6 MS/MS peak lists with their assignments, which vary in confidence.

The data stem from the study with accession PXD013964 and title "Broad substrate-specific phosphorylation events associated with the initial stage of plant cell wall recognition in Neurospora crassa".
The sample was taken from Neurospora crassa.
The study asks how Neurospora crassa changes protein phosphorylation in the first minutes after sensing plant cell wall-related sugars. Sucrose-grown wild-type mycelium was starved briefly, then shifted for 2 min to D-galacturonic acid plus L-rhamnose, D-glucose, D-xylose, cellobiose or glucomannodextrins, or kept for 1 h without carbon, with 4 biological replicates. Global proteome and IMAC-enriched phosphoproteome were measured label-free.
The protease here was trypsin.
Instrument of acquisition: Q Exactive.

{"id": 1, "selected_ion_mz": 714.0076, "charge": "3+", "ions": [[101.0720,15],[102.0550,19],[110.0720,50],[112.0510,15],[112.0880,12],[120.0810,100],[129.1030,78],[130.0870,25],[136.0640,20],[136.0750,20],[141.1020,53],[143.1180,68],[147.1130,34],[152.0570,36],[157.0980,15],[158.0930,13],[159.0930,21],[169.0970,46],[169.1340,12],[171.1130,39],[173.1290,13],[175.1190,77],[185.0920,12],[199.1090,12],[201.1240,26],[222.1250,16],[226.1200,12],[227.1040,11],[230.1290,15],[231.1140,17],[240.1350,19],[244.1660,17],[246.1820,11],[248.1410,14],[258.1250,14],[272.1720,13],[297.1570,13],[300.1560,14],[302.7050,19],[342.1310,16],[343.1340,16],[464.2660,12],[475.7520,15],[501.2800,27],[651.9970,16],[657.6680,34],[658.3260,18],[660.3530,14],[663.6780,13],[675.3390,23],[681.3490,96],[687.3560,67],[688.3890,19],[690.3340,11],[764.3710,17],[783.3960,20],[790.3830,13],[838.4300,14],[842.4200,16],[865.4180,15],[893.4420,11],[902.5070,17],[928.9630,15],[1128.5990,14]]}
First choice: APAQGSGRRS[Phospho]NLTGNEAAFR - 0.65; alternatively APAQGS[Phospho]GRRSNLTGNEAAFR - 0.25
These differ only in where the modification sits.
Labelled peaks (top candidate): imm. Q 101.0720, imm. E 102.0550, imm. R-NH3 112.0880, imm. F 120.0810, a2 141.1020, y1-NH3 158.0930, b2 169.0970, y1 175.1190, b3-H2O 222.1250, b3 240.1350, y5 2+ 297.1570, y4 464.2660, b10-H3PO4 2+ 475.7520, prec-H3PO4 3+ 681.3490, y19 3+ 690.3340, y7 764.3710, y8 865.4180

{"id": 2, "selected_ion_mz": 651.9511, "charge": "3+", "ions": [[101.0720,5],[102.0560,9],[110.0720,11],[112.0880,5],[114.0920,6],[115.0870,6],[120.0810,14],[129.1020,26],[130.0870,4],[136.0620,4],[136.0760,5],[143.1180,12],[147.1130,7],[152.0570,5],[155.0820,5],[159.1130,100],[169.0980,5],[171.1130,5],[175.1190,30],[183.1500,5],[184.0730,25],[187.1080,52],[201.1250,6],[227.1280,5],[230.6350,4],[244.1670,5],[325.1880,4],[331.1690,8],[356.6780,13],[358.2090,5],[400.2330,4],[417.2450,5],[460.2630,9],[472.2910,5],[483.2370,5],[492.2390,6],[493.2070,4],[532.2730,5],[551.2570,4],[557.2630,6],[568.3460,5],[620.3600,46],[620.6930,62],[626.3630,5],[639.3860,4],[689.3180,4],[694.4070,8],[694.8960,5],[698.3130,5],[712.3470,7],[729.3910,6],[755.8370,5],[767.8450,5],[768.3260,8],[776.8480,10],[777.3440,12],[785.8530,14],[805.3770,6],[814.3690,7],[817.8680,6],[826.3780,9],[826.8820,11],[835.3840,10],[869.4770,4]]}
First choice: SVVS[Phospho]ASSASDRDHDRER - 0.35; alternatively SVVSAS[Phospho]SASDRDHDRER - 0.20; alternatively SVVSASS[Phospho]ASDRDHDRER - 0.15; alternatively SVVSASSAS[Phospho]DRDHDRER - 0.15
These differ only in where the modification sits.
Labelled peaks (top candidate): imm. E 102.0560, imm. H 110.0720, imm. R-NH3 112.0880, a2 159.1130, b2-H2O 169.0980, y1 175.1190, b2 187.1080, y3 2+ 230.6350, y5 2+ 356.6780, y3 460.2630, y7-H2O 2+ 483.2370, y7 2+ 492.2390, y5 712.3470, y14-H3PO4 2+ 785.8530, y15-H3PO4 2+ 835.3840

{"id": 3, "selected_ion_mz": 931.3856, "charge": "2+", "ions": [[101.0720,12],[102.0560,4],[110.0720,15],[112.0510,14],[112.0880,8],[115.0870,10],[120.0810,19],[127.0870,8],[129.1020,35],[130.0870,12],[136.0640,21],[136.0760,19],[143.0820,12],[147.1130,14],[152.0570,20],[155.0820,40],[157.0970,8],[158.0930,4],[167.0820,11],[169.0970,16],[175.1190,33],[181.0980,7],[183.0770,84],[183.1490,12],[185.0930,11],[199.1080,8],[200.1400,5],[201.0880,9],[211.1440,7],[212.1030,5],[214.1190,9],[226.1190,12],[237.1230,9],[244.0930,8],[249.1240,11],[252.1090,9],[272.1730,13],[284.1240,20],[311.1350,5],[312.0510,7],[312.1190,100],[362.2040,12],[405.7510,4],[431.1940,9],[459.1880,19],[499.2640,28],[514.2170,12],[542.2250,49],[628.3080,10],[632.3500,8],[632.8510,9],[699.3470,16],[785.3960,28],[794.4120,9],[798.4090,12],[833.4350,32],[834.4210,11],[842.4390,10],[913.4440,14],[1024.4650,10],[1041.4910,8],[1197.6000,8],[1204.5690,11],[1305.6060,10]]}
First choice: [Acetyl]-S[Phospho]AEFTYQDVAEHNTK - 0.99
Labelled peaks: imm. Q 101.0720, imm. E 102.0560, imm. H 110.0720, imm. F 120.0810, y1-H2O 129.1020, y1-NH3 130.0870, imm. Y 136.0760, y1 147.1130, b2-H3PO4 183.0770, internal AE 201.0880, internal QD 244.0930, internal FT 249.1240, internal HN 252.1090, b3-H3PO4 312.1190, y3 362.2040, b4-H3PO4 459.1880, y4 499.2640, y5 628.3080, y6 699.3470, y7 798.4090, y8 913.4440, y9-NH3 1024.4650, y9 1041.4910, y10 1204.5690, y11 1305.6060

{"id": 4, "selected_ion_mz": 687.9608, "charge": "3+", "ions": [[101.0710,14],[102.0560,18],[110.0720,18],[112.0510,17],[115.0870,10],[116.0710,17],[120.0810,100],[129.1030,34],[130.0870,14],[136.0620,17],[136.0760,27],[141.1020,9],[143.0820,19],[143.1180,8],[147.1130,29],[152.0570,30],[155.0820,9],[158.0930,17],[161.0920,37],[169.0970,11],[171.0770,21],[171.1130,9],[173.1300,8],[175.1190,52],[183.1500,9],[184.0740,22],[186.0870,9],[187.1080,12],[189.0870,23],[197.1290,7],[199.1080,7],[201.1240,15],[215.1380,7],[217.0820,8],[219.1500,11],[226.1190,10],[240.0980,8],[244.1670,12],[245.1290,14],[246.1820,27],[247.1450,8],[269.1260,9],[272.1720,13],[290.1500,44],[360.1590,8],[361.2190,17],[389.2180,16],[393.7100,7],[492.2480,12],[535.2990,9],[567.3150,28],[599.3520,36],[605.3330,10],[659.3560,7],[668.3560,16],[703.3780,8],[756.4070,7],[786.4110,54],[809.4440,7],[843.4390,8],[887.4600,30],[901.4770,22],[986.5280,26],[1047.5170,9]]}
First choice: TSASRVDS[Phospho]DDDDLIMDVK - 0.55; alternatively TSAS[Phospho]RVDSDDDDLIMDVK - 0.25; alternatively TS[Phospho]ASRVDSDDDDLIMDVK - 0.05
These differ only in where the modification sits.
Labelled peaks (top candidate): y1-H2O 129.1030, y1-NH3 130.0870, y1 147.1130, a2 161.0920, b2-H2O 171.0770, b2 189.0870, y2 246.1820, y4 492.2480, y5 605.3330

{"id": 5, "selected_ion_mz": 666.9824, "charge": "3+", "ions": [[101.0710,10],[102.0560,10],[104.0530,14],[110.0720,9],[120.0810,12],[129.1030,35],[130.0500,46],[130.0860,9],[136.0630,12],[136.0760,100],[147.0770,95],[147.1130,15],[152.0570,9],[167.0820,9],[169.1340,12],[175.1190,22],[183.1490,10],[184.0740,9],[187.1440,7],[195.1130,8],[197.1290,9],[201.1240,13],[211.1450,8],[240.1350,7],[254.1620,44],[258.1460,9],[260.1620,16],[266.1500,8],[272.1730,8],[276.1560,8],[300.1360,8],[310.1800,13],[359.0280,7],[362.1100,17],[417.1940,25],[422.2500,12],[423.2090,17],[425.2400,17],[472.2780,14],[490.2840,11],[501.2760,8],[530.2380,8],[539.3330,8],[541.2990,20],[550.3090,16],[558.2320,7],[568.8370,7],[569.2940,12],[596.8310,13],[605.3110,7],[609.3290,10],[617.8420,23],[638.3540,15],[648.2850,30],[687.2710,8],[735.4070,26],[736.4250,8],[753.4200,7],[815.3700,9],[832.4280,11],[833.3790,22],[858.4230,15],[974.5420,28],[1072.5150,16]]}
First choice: [Gln->pyro-Glu]-QDPSKAPS[Phospho]PPVQVDLAMR - 0.55; alternatively MSVVNDS[Phospho]GVYLPPSPVEK isolated at M+1 - 0.15
Labelled peaks (top candidate): imm. Q 101.0710, imm. M 104.0530, y1 175.1190, y4 490.2840, y5 605.3110, b12 2+ 648.2850, y7 832.4280

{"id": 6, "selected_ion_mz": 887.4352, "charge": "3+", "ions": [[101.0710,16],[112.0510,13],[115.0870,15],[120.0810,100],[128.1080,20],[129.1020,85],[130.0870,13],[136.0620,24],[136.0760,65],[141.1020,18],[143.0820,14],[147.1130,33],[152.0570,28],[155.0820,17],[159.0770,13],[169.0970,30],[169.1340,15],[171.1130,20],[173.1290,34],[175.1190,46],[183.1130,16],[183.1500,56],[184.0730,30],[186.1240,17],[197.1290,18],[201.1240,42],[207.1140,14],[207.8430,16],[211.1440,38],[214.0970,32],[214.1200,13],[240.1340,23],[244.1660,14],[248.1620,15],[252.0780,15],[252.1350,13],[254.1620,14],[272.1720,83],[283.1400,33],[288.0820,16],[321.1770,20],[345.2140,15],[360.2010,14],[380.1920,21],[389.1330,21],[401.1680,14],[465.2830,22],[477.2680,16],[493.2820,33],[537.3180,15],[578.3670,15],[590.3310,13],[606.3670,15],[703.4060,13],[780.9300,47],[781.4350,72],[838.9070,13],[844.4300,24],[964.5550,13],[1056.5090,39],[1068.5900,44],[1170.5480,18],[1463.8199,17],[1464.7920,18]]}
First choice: VTGDDIIIGKTS[Phospho]PINPDNQELGQR - 0.75; alternatively VTGDDIIIGKT[Phospho]SPINPDNQELGQR - 0.10
These differ only in where the modification sits.
Labelled peaks (top candidate): imm. Q 101.0710, a2 173.1290, y1 175.1190, b2-H2O 183.1130, b2 201.1240, b3-H2O 240.1340, y3 360.2010, y7 844.4300, y9 1056.5090, y10 1170.5480